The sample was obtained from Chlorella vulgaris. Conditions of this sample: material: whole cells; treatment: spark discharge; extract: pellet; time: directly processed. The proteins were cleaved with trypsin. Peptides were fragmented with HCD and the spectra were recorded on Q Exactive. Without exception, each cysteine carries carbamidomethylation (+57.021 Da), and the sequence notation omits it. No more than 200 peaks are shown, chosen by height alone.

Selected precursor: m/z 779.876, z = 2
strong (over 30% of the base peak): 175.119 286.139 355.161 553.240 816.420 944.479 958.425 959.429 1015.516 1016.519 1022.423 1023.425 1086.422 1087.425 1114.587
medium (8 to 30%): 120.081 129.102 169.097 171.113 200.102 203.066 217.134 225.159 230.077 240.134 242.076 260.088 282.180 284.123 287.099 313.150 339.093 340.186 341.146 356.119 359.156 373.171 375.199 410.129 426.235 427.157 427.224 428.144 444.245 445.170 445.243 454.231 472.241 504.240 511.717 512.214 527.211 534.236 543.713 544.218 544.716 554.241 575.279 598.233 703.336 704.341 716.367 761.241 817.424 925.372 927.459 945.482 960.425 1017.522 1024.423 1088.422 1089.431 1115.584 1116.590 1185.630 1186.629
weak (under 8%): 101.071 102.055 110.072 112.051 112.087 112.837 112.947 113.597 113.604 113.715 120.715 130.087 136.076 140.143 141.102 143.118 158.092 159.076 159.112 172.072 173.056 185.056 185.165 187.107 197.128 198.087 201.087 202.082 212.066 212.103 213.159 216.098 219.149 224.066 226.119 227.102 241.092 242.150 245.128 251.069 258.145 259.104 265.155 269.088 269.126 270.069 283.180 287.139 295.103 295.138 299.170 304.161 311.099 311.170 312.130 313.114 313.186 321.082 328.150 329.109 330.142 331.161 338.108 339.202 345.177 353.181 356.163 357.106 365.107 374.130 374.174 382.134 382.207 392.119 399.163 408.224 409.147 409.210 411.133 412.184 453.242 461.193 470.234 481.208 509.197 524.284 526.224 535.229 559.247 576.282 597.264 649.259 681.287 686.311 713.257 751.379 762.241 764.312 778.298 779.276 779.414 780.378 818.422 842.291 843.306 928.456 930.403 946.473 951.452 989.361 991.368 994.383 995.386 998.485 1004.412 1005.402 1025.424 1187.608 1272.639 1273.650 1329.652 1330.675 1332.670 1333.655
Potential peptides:
- DNGSAVAQLQAEAER 99%
Mods: none
Calculated monoisotopic mass: 1557.7383 Da
Cleavages seen: 13 of 14
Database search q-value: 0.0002
Protein match: ATP synthase subunit b', chloroplastic (D9Q98_005146, A0A9D4TNJ4)
Position in protein: 114-128
Species: Chlorella vulgaris
Observed mass: 1557.737 Da
Fragment assignments: 101.071 [imm Q], 102.055 [imm E], 112.087 [imm R-NH3], 158.092 [y1-NH3+], 175.119 [y1+], 198.087 [GSA-H2O internal], 202.082 [a2+], 212.066 [b2-H2O+], 216.098 [GSA internal], 230.077 [b2+], 240.134 [SAV-H2O internal], 242.150 [AVA internal], 258.145 [SAV internal], 259.104 [a3+], 269.088 [b3-H2O+], 270.069 [b3-NH3+], 287.099 [b3+], 299.170 [VAQ internal], 304.161 [y2+], 313.186 [AQL internal], 330.142 [NGSA internal], 356.119 [b4-H2O+], 357.106 [b4-NH3+], 374.130 [b4+], 375.199 [y3+], 427.157 [b5-H2O+], 428.144 [b5-NH3+], 445.170 [b5+], 504.240 [y4+], 526.224 [b6-H2O+], 527.211 [b6-NH3+], 575.279 [y5+], 576.282 [y5+ M+1], 597.264 [b7-H2O+], 686.311 [y6-NH3+], 703.336 [y6+], 704.341 [y6+ M+1], 816.420 [y7+], 817.424 [y7+ M+1], 818.422 [y7+ M+2], 927.459 [y8-NH3+], 928.456 [y8-NH3+ M+1], 944.479 [y8+], 945.482 [y8+ M+1], 998.485 [y9-NH3+], 1015.516 [y9+], 1016.519 [y9+ M+1], 1017.522 [y9+ M+2], 1114.587 [y10+], 1115.584 [y10+ M+1], 1116.590 [y10+ M+2], 1185.630 [y11+], 1186.629 [y11+ M+1]
Probable co-eluting peptide: LGDSVPFEDM[Oxidation]M[Oxidation]ER (2+, m/z 779.33): 171.113 [b2+], 286.139 [b3+], 373.171 [b4+], 472.241 [b5+], 598.233 [y4+], 713.257 [y5+], 960.425 [b9+], 1086.422 [y8+]